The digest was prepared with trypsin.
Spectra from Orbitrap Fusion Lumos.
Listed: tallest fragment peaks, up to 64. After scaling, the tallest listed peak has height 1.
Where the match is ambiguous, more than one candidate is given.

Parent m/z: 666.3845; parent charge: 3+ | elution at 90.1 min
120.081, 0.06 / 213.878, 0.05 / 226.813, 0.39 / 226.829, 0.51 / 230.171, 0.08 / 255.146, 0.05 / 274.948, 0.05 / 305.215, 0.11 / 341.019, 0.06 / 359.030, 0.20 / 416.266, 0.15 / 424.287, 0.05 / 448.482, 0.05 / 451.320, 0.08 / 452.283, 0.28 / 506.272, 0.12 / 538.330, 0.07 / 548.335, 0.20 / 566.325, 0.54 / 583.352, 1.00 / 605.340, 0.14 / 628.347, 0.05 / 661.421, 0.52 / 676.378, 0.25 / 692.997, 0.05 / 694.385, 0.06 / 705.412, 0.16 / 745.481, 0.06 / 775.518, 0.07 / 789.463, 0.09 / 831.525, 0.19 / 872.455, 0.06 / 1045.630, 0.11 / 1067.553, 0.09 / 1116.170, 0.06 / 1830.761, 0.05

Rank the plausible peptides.
[+304.2071]-TAALIGVDYLAVSFPR (99%)

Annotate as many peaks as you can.
imm F 120.081, y2-NH3+ 255.146, cleaved tag 305.215, y4+ 506.272, b3+ 548.335, y5+ 605.340, b4+ 661.421, y6+ 676.378, y7+ 789.463, b6+ 831.525, b8+ 1045.630, y9+ 1067.553